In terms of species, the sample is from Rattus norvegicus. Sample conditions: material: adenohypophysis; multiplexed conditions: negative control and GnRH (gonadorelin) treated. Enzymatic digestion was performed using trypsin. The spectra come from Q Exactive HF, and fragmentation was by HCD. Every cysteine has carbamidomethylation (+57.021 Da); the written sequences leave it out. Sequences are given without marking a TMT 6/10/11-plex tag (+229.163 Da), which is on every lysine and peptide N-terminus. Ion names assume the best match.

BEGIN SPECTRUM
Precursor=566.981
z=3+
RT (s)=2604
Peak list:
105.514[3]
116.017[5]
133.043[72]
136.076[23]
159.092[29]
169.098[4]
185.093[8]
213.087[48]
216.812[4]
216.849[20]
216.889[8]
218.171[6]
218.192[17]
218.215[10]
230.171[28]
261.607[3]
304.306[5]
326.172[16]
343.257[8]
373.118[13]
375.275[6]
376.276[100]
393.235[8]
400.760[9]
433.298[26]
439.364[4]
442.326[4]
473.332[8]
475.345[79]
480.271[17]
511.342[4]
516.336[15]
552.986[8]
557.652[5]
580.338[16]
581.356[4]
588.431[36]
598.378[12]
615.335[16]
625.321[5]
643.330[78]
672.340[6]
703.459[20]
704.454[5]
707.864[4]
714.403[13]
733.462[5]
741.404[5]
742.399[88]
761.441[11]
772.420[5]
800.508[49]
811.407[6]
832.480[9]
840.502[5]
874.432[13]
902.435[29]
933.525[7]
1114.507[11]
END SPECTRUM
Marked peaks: y1 = 376.276; y2 = 433.298; y3 = 580.338; b1 = 343.257; b3 = 511.342; b4 = 598.378; b5 = 761.441; b6 = 832.480; b7 = 933.525; y3-CH4SO = 516.336; immonium Y = 136.076; immonium W = 159.092; cleaved tag = 230.171
Proposed peptide: LPASYATWM(+15.99)GK
Confidence in the match: 99%
Competing matches: none close
Modified residues: oxidation on M9
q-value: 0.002
Precursor neutral mass: 1697.921 Da